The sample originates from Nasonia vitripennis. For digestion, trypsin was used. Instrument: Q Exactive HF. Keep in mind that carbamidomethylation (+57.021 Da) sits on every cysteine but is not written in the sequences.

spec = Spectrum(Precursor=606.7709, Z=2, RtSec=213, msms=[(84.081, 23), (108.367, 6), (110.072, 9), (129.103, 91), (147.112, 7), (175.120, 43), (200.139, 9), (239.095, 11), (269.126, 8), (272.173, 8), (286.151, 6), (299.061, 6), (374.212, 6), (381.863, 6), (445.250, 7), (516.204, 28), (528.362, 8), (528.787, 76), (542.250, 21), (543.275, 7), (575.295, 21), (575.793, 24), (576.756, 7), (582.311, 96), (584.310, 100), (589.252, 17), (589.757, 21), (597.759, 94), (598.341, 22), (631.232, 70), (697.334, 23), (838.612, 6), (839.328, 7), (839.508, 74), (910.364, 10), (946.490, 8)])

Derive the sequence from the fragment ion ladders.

Given a precursor m/z of 606.7709 and a charge of 2+, the neutral mass equals 1211.527 Da.

In the y series, reading runs from the C-terminus and begins at water plus a proton (19.018):
y1 175.120: +156.102 = R
y3 374.212: +199.092 = a gap that may be A + Q (this step gives no order)
y4 445.250: +71.038 = A
y5 582.311: +137.061 = H
y6 697.334: +115.023 = D
Delta (MH+ - last y): 515.20 = a gap, left open

From the N-terminus, the b series, with one proton (1.007) as its origin:
b2 286.151: +285.144 = a gap that may be E + R, or V + W (this step gives no order)
b4 516.204: +230.053 = possibly D + D
b5 631.232: +115.028 = D
b7 839.328: +208.096 = a gap that may be A + H (this step gives no order)
b8 910.364: +71.036 = A
From the last b ion up to MH+ less water: 284.16 = a gap that may be Q + R (this step gives no order)

Joining the ladders at b 910.364 and y 175.120: 128.06 = Q

Together the steps give <285.144><230.053>DHAAQR, with each open stretch written as its mass.

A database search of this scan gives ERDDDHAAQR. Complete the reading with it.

- ER: calculated 285.144, observed 285.144
- DD: calculated 230.054, observed 230.053
Calculated mass 1211.528 Da; observed 1211.527 Da.

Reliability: near certain, 99%
Assigned peaks: y1+ (175.120) | y3+ (374.212) | y4+ (445.250) | y5+ (582.311) | y6+ (697.334) | y9++ (542.250) | b2+ (286.151) | b4+ (516.204) | b5+ (631.232) | b7+ (839.328) | b8+ (910.364) | b2-NH3+ (269.126) | imm H (110.072)